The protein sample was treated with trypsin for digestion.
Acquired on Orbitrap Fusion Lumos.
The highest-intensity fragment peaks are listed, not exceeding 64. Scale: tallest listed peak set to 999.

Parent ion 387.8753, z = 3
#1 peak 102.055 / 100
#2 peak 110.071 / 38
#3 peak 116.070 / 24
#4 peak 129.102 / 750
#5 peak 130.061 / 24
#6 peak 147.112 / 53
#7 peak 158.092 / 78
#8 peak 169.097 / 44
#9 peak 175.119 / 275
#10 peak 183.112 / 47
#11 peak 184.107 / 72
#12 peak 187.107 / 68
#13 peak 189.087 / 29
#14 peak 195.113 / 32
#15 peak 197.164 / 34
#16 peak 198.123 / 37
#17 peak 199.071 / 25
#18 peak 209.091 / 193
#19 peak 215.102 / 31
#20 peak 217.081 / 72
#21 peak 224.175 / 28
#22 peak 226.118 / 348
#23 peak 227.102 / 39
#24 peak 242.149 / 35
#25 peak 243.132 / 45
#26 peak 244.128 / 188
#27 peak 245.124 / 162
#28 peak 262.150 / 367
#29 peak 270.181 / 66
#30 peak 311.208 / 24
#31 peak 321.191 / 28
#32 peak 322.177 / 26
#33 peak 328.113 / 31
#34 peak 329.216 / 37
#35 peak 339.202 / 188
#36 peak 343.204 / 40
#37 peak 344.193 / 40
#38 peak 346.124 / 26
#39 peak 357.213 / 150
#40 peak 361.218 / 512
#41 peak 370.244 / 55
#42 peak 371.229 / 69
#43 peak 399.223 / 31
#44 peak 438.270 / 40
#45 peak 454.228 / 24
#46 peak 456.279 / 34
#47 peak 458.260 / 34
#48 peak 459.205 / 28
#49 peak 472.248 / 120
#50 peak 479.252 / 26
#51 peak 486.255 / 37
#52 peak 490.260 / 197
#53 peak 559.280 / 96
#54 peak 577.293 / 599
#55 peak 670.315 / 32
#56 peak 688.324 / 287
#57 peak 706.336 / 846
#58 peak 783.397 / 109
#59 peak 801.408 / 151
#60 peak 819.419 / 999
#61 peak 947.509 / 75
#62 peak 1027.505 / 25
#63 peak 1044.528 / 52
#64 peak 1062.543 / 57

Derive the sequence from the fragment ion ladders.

A precursor at m/z 387.8753 with charge 3+ means a neutral mass of 1160.604 Da.

y ladder as read from the C-terminus, with water plus a proton (19.018) as the base:
y1 175.119: +156.101 = R
y2 262.150: +87.031 = S
y3 361.218: +99.068 = V
y4 490.260: +129.042 = E
y5 577.293: +87.033 = S
y6 706.336: +129.043 = E
y7 819.419: +113.083 = L/I
y8 947.509: +128.090 = K
y9 1062.543: +115.034 = D
Remaining mass between the last y ion and MH+: 99.07 = V

b ions, from the N-terminus, starting at a proton (1.007):
b2 215.102: +214.095 = a gap consistent with D + V
b4 456.279: +241.177 = a gap consistent with K + L/I

With a calculated mass of 1160.604 Da, VDKLESEVSR is the matched peptide. Caveat: nothing in these steps tells L from I.

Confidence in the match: near certain
Peak identities: 175.119 y1; 262.150 y2; 361.218 y3; 490.260 y4; 577.293 y5; 706.336 y6; 819.419 y7; 947.509 y8; 1062.543 y9; 215.102 b2; 456.279 b4; 158.092 y1-NH3; 245.124 y2-NH3; 344.193 y3-NH3; 472.248 y4-H2O; 559.280 y5-H2O; 688.324 y6-H2O; 1044.528 y9-H2O; 438.270 b4-H2O; 187.107 a2; 189.087 int(ES-CO); 199.071 int(ES-H2O); 217.081 int(ES); 243.132 int(LE); 244.128 int(DK); 328.113 int(ESE-H2O); 346.124 int(ESE); 357.213 int(DKL); 371.229 int(KLE); 458.260 int(KLES); 459.205 int(LESE); 486.255 int(DKLE); 102.055 imm E